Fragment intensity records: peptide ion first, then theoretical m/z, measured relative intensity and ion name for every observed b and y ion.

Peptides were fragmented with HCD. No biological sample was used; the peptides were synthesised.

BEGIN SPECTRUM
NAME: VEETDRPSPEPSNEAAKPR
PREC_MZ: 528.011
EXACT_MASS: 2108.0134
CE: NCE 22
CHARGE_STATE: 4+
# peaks
229.118 [24.6] b2;
271.674 [1.0] y5 2+;
323.842 [0.6] y9 3+;
358.161 [2.3] b3;
365.672 [0.8] b6 2+;
399.207 [3.1] y11 3+;
457.714 [1.7] b8 2+;
460.569 [0.5] y13 3+;
471.304 [0.8] y4;
485.259 [4.8] y9 2+;
512.602 [0.5] y14 3+;
542.341 [0.7] y5;
550.945 [3.6] y15 3+;
570.762 [1.7] b10 2+;
584.627 [13.9] y16 3+;
598.307 [2.3] y11 2+;
613.290 [0.7] b17 3+;
627.641 [100.0] y17 3+;
670.656 [31.5] y18 3+;
914.421 [1.0] b8
END SPECTRUM

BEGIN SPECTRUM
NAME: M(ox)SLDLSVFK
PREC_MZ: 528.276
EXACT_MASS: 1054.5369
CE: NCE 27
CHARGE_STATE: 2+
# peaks
147.113 [19.5] y1;
235.075 [45.3] b2;
294.181 [32.1] y2;
348.159 [19.7] b3;
393.250 [8.9] y3;
411.242 [3.5] y7 2+;
463.186 [11.9] b4;
480.282 [35.4] y4;
576.270 [2.8] b5;
593.366 [34.9] y5;
663.302 [2.2] b6;
708.393 [100.0] y6;
762.370 [2.7] b7;
821.477 [74.8] y7;
908.509 [46.1] y8
END SPECTRUM

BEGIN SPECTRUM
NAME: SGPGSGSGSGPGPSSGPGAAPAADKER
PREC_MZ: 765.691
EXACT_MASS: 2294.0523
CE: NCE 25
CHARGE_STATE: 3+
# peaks
175.119 [4.1] y1;
242.114 [2.2] b3;
299.135 [6.7] b4;
386.167 [8.3] b5;
393.709 [53.0] y7 2+;
429.227 [17.7] y8 2+;
432.257 [8.3] y3;
443.188 [4.1] b6;
464.746 [4.9] y9 2+;
530.221 [6.1] b7;
541.783 [33.3] y11 2+;
547.283 [4.3] y4;
570.294 [21.2] y12 2+;
587.242 [4.3] b8;
613.810 [7.5] y13 2+;
618.321 [4.2] y5;
674.274 [4.9] b9;
705.852 [9.9] y15 2+;
731.295 [5.8] b10;
782.889 [21.5] y17 2+;
786.410 [100.0] y7;
811.400 [23.4] y18 2+;
854.916 [7.1] y19 2+;
857.448 [24.1] y8;
883.427 [31.3] y20 2+;
885.370 [3.3] b12;
926.943 [7.9] y21 2+;
928.485 [8.4] y9;
955.454 [31.4] y22 2+;
982.422 [4.3] b13;
985.506 [7.9] y10;
1069.454 [2.5] b14;
1082.559 [13.6] y11;
1139.580 [6.1] y12;
1156.487 [4.8] b15;
1213.508 [6.0] b16;
1226.612 [2.7] y13;
1509.656 [3.9] b20
END SPECTRUM

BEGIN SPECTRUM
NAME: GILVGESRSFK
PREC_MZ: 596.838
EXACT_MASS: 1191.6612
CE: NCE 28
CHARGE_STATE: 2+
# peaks
147.113 [5.5] y1;
171.113 [17.5] b2;
284.197 [60.6] b3;
294.181 [2.6] y2;
381.213 [0.9] y3;
383.265 [6.3] b4;
405.709 [4.6] y7 2+;
440.287 [0.6] b5;
455.243 [31.1] y8 2+;
511.785 [58.5] y9 2+;
537.314 [2.1] y4;
568.327 [2.2] y10 2+;
569.329 [0.6] b6;
624.346 [13.0] y5;
753.389 [9.3] y6;
810.410 [100.0] y7;
812.462 [0.9] b8;
899.495 [2.3] b9;
909.479 [52.1] y8;
1022.563 [18.9] y9;
1046.563 [7.2] b10
END SPECTRUM

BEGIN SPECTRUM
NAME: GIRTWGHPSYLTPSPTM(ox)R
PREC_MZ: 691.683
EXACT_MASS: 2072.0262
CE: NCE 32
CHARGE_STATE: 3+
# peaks
171.113 [2.8] b2;
175.119 [8.3] y1;
260.631 [1.4] y4 2+;
322.154 [1.6] y2;
327.214 [3.7] b3;
352.673 [11.5] y6 2+;
403.197 [2.9] y7 2+;
404.714 [32.4] b7 2+;
423.202 [1.0] y3;
428.262 [1.1] b4;
453.241 [8.8] b8 2+;
496.757 [41.1] b9 2+;
520.255 [8.0] y4;
578.288 [24.2] b10 2+;
607.287 [7.0] y5;
614.341 [4.7] b5;
633.313 [3.8] y11 2+;
634.830 [21.1] b11 2+;
671.362 [20.0] b6;
685.354 [9.5] b12 2+;
704.340 [73.0] y6;
805.387 [25.5] y7;
808.421 [100.0] b7;
905.474 [1.3] b8;
918.471 [12.4] y8;
992.506 [1.2] b9;
1081.535 [5.9] y9;
1155.569 [1.4] b10;
1168.567 [4.4] y10;
1265.620 [3.3] y11;
1268.653 [1.6] b11;
1369.701 [2.9] b12
END SPECTRUM

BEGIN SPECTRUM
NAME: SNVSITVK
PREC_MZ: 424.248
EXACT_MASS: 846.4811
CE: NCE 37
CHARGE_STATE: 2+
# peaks
147.113 [61.1] y1;
202.082 [100.0] b2;
246.181 [44.6] y2;
274.176 [0.8] y5 2+;
301.151 [4.0] b3;
347.229 [56.8] y3;
388.183 [0.9] b4;
460.313 [20.9] y4;
547.345 [46.3] y5;
646.413 [15.4] y6;
760.456 [1.1] y7
END SPECTRUM

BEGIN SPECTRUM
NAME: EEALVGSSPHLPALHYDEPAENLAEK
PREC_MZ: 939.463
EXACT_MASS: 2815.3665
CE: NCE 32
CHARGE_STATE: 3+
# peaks
147.113 [10.2] y1;
259.092 [41.3] b2;
276.155 [10.9] y2;
330.130 [100.0] b3;
347.193 [17.8] y3;
436.230 [1.9] y8 2+;
443.214 [30.7] b4;
460.277 [9.0] y4;
542.282 [4.8] b5;
574.320 [12.4] y5;
599.304 [1.6] b6;
686.336 [1.2] b7;
703.362 [6.2] y6;
708.326 [10.9] y12 2+;
764.868 [1.6] y13 2+;
769.902 [1.6] b15 2+;
773.368 [1.2] b8;
774.399 [4.0] y7;
800.386 [1.2] y14 2+;
848.912 [16.1] y15 2+;
871.452 [35.5] y8;
905.455 [6.7] y16 2+;
908.947 [5.4] b17 2+;
973.468 [1.5] b18 2+;
973.984 [5.1] y17 2+;
1000.495 [17.4] y9;
1007.479 [4.1] b10;
1022.510 [20.1] y18 2+;
1066.026 [7.3] y19 2+;
1109.542 [7.6] y20 2+;
1115.521 [15.5] y10;
1120.563 [6.5] b11;
1122.034 [1.7] b21 2+;
1138.053 [34.1] y21 2+;
1179.056 [3.5] b22 2+;
1187.587 [21.1] y22 2+;
1244.129 [3.1] y23 2+;
1271.116 [1.0] b24 2+;
1278.585 [17.8] y11;
1288.653 [1.1] b13;
1401.737 [3.9] b14;
1415.644 [9.6] y12;
1528.728 [1.7] y13;
1599.765 [1.6] y14;
1696.818 [30.9] y15;
1809.902 [2.8] y16
END SPECTRUM

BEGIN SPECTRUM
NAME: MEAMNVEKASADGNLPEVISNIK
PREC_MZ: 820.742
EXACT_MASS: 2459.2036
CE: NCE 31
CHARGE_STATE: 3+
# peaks
147.113 [8.2] y1;
260.197 [3.7] y2;
261.090 [27.4] b2;
332.127 [31.6] b3;
374.240 [5.0] y3;
450.263 [41.5] y8 2+;
461.272 [21.6] y4;
506.806 [6.2] y9 2+;
574.356 [11.4] y5;
673.424 [17.4] y6;
676.279 [6.6] b6;
724.811 [4.4] b14 2+;
781.353 [5.5] b15 2+;
802.467 [14.0] y7;
805.322 [2.9] b7;
899.520 [100.0] y8;
1004.454 [3.6] b9;
1012.604 [5.5] y9;
1448.614 [5.7] b14
END SPECTRUM

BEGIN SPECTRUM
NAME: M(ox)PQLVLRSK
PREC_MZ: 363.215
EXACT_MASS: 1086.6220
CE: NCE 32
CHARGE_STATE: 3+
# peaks
147.113 [5.7] y1;
195.627 [0.7] y3 2+;
234.145 [6.7] y2;
245.095 [7.1] b2;
252.169 [13.6] y4 2+;
301.703 [17.0] y5 2+;
358.245 [7.5] y6 2+;
373.154 [11.8] b3;
390.246 [25.5] y3;
470.801 [9.4] y8 2+;
486.238 [4.8] b4;
503.330 [100.0] y4;
602.398 [38.9] y5;
715.482 [28.9] y6;
843.541 [10.6] y7
END SPECTRUM

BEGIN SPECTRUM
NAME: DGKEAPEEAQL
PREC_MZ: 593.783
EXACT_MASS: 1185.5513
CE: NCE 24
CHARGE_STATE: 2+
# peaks
132.102 [10.6] y1;
173.056 [1.2] b2;
260.160 [41.4] y2;
301.151 [4.8] b3;
331.198 [15.2] y3;
364.167 [4.4] b7 2+;
428.688 [69.1] b8 2+;
430.193 [9.0] b4;
460.240 [4.4] y4;
464.206 [71.8] b9 2+;
501.230 [100.0] b5;
528.236 [80.9] b10 2+;
589.283 [1.7] y5;
598.283 [5.3] b6;
686.336 [53.7] y6;
727.326 [25.1] b7;
757.373 [3.9] y7;
856.368 [62.9] b8;
886.415 [1.0] y8;
927.405 [64.5] b9;
1055.464 [15.5] b10;
1071.532 [0.9] y10
END SPECTRUM

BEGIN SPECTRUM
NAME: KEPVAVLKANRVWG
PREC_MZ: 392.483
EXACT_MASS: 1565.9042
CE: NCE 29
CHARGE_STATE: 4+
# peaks
258.145 [20.1] b2;
355.198 [38.0] b3;
415.735 [53.4] y7 2+;
454.266 [50.1] b4;
472.277 [75.4] y8 2+;
521.811 [34.2] y9 2+;
525.303 [27.3] b5;
557.330 [68.2] y10 2+;
631.331 [14.3] y5;
702.368 [100.0] y6;
830.463 [41.9] y7;
943.547 [13.8] y8
END SPECTRUM

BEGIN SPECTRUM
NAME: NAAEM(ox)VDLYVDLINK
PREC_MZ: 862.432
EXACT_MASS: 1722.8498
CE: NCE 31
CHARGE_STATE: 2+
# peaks
147.113 [19.2] y1;
186.087 [75.7] b2;
257.124 [52.4] b3;
261.156 [75.4] y2;
374.240 [29.7] y3;
386.167 [25.6] b4;
487.324 [33.3] y4;
533.202 [18.7] b5;
602.351 [55.4] y5;
701.419 [43.3] y6;
860.382 [5.4] b8;
864.483 [67.4] y7;
977.567 [38.8] y8;
1092.594 [100.0] y9;
1191.662 [44.1] y10;
1338.697 [27.2] y11;
1467.740 [8.3] y12
END SPECTRUM

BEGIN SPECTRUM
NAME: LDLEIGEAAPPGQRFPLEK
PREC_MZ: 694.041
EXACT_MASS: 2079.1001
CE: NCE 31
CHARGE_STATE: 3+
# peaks
147.113 [5.2] y1;
229.118 [31.4] b2;
276.155 [4.8] y2;
317.184 [0.2] y5 2+;
342.202 [25.6] b3;
389.239 [0.3] y3;
395.235 [0.3] y6 2+;
471.245 [33.5] b4;
486.292 [5.3] y4;
487.775 [0.5] y8 2+;
536.301 [9.1] y9 2+;
584.329 [3.6] b5;
584.827 [100.0] y10 2+;
620.346 [14.8] y11 2+;
633.361 [1.3] y5;
641.350 [0.9] b6;
655.864 [12.1] y12 2+;
720.386 [7.2] y13 2+;
748.896 [42.8] y14 2+;
770.393 [0.5] b7;
789.462 [1.0] y6;
805.438 [20.3] y15 2+;
841.430 [0.6] b8;
869.960 [7.9] y16 2+;
917.520 [0.7] y7;
926.502 [4.6] y17 2+;
974.542 [1.2] y8;
984.015 [3.3] y18 2+;
1071.595 [10.0] y9;
1168.647 [28.1] y10;
1239.684 [2.9] y11;
1310.722 [1.3] y12;
1496.786 [0.6] y14
END SPECTRUM

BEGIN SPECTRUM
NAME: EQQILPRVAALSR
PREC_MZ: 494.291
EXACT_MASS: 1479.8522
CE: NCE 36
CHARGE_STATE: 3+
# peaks
175.119 [22.3] y1;
258.108 [4.7] b2;
262.151 [3.3] y2;
375.235 [3.0] y3;
386.743 [6.3] y7 2+;
435.269 [100.0] y8 2+;
446.272 [7.1] y4;
491.811 [90.5] y9 2+;
517.309 [11.0] y5;
548.353 [62.2] y10 2+;
612.383 [76.2] y11 2+;
616.378 [15.2] y6;
653.878 [1.6] b12 2+;
676.412 [2.5] y12 2+;
869.532 [1.8] y8
END SPECTRUM